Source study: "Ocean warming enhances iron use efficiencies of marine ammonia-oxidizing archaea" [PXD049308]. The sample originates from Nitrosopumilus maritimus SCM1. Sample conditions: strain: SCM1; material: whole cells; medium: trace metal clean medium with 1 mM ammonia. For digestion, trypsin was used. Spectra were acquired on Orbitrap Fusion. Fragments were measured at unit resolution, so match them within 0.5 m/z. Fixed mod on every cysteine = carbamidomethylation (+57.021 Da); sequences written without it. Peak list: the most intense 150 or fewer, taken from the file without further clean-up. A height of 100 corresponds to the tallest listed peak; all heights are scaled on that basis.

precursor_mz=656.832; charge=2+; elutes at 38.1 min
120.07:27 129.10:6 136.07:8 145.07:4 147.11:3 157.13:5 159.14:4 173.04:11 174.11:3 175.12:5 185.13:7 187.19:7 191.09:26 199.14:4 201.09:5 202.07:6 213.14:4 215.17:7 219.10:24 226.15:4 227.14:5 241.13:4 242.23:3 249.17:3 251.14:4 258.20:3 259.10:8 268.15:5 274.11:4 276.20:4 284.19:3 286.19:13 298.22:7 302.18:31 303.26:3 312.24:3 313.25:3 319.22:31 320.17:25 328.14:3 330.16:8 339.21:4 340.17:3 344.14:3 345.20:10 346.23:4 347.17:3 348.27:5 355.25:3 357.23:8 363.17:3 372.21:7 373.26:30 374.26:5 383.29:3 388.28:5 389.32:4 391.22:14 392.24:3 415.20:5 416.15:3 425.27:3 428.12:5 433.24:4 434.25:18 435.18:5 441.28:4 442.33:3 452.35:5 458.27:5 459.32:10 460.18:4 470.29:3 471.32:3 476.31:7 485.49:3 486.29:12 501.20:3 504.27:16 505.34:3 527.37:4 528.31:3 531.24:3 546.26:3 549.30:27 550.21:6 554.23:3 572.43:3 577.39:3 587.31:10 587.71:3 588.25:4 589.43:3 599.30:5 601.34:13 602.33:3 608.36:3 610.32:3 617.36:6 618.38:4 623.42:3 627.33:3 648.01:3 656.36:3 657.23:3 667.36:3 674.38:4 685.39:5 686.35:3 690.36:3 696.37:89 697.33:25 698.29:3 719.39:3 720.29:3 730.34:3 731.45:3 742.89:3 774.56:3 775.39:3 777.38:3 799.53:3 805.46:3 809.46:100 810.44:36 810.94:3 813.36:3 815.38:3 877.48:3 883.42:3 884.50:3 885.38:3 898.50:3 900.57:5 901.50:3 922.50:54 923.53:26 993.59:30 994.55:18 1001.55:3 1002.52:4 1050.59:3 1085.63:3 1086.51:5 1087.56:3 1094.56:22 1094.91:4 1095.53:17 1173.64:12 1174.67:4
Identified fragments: immonium F = 120.07, y1-18 = 157.13, y1 = 175.12, a2 = 191.09, y2-17 = 215.17, b2 = 219.10, b3-18 = 302.18, y3 = 319.22, b3 = 320.17, b4-18 = 373.26, b4-18 13C = 374.26, b4 = 391.22, b4 13C = 392.24, y4 = 434.25, y4 13C = 435.18, a5 = 476.31, b5-18 = 486.29, b5 = 504.27, b5 13C = 505.34, y5-18 = 531.24, y5 = 549.30, y5 13C = 550.21, b6 = 617.36, y6 = 696.37, y6 13C = 697.33, y7 = 809.46, y7 13C = 810.44, y8 = 922.50, y8 13C = 923.53, y9 = 993.59, b9 = 994.55, y10 = 1094.56
ID: AFTALLFDDSGR
Posterior probability: 0.99
Alternative assignments: none in contention
Modifications: none | Molecular formula: C59H89N15O19 | Intensity explained: 59% | Backbone bonds with an ion: 9 of 11 | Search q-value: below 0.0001 | Source protein: isopentenyl-diphosphate Delta-isomerase (Nmar_0313, A9A425) | Protein positions: 34-45 | Order taken from the database: A1-F2, S10-G11